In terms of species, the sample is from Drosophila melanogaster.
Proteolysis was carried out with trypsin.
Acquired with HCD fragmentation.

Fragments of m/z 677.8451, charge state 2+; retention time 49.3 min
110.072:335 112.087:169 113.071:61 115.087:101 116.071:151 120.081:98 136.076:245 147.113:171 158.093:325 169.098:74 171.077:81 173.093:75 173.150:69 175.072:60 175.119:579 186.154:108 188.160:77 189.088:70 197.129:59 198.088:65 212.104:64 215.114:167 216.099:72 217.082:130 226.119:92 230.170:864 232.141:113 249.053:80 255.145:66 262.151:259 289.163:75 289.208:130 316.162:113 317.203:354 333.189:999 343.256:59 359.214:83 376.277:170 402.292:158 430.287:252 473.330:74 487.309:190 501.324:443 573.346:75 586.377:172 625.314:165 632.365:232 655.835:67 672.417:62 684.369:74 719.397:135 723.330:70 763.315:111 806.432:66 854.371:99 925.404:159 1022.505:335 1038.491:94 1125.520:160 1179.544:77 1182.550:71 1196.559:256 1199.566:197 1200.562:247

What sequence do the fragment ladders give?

In neutral form, the 2+ precursor at m/z 677.8451 has a mass of 1353.676 Da.

In the y series, reading runs from the C-terminus and begins at water plus a proton (19.018):
y1 175.119: +156.101 = R
y2 232.141: +57.022 = G
y3 333.189: +101.048 = T
y 723.330: +390.141 = a gap, left open
y 854.371: +131.041 = M
y 925.404: +71.033 = A
y 1038.491: +113.087 = L/I
From the last y ion to the whole peptide (MH+): 316.19 = S with the terminal +229.16

b series, read from the N-terminus, beginning at a proton (1.007):
b1 317.203: +316.196 = S with the terminal +229.16
b2 430.287: +113.084 = L/I
b3 501.324: +71.037 = A
b4 632.365: +131.041 = M
b5 719.397: +87.032 = S
b6 806.432: +87.035 = S
b8 1022.505: +216.073 = possibly D + T, or E + S (order not shown)
MH+ - H2O - last b ion: 314.17 = a gap, left open

These singly charged ions give only part of the sequence: (tmt)-SLAMSS[216.073 Da]TGR. L is written for L/I.

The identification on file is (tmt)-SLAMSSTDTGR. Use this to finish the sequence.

TD accounts for the 216.073 gap (calc. 216.075).
Whole peptide: calculated 1353.676 Da, measured 1353.676.

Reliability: very high, 99%
Assignments: y_1 at 175.119 | y_2 at 232.141 | y_3 at 333.189 | y_7 at 723.330 | y_8 at 854.371 | y_9 at 925.404 | y_10 at 1038.491 | b_1 at 317.203 | b_2 at 430.287 | b_3 at 501.324 | b_4 at 632.365 | b_5 at 719.397 | b_6 at 806.432 | b_8 at 1022.505 | y_1-NH3 at 158.093 | y_2-NH3 at 215.114 | y_3-NH3 at 316.162 | a_1 at 289.208 | a_2 at 402.292 | a_3 at 473.330 | internal ST-H2O at 171.077 | internal SS at 175.072 | internal ST at 189.088 | internal TD at 217.082 | R-NH3 immonium at 112.087 | tag ion at 230.170